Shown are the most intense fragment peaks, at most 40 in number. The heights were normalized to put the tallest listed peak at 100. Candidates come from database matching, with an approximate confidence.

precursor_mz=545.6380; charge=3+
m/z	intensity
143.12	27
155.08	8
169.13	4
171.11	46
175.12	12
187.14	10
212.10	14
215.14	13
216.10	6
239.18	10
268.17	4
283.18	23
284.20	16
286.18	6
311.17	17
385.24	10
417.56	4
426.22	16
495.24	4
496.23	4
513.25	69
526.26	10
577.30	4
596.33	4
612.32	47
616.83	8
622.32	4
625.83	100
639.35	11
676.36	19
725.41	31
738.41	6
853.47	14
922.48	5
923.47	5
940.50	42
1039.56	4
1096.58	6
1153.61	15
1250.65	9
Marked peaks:
m/z 175.12: y1+
m/z 426.22: y4+
m/z 513.25: y5+
m/z 612.32: y6+
m/z 725.41: y7+
m/z 853.47: y8+
m/z 940.50: y9+
m/z 1039.56: y10+
m/z 1096.58: y11+
m/z 1153.61: y12+
m/z 577.30: y12++
m/z 1250.65: y13+
m/z 625.83: y13++
m/z 676.36: y14++
m/z 171.11: b2+
m/z 284.20: b3+
m/z 385.24: b4+
m/z 596.33: b7+
m/z 495.24: y5-H2O+
m/z 496.23: y5-NH3+
m/z 922.48: y9-H2O+
m/z 923.47: y9-NH3+
m/z 616.83: y13-H2O++
m/z 143.12: a2+
m/z 155.08: PG internal
m/z 187.14: LT-CO internal
m/z 212.10: PGG internal
m/z 215.14: LT internal
m/z 216.10: SQ internal
m/z 268.17: ALT-H2O internal
m/z 286.18: ALT internal
m/z 311.17: PGGV internal
m/z 526.26: PGGVSQ internal
Ranking:
1. VALTPGGVSQLVSGGHR: confident
Mods: none | Calculated monoisotopic mass: 1633.8900 Da | Backbone bonds with an ion: 13 of 16 | From protein: Alanine dehydrogenase (BATR1942_13785, A0ABM5M0W5) | Protein's organism: Bacillus atrophaeus | Measured neutral mass: 1633.892 Da

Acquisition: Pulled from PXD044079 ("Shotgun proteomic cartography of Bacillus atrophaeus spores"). Biological source: Bacillus atrophaeus ATCC 9372. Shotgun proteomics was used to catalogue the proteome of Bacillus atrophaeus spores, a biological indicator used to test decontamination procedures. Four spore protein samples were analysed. Experimental condition: strain: ATCC 9372; material: spores; extract: SDS-PAGE single band, trypsin digest. The digesting enzyme was trypsin. The data come from Q Exactive HF.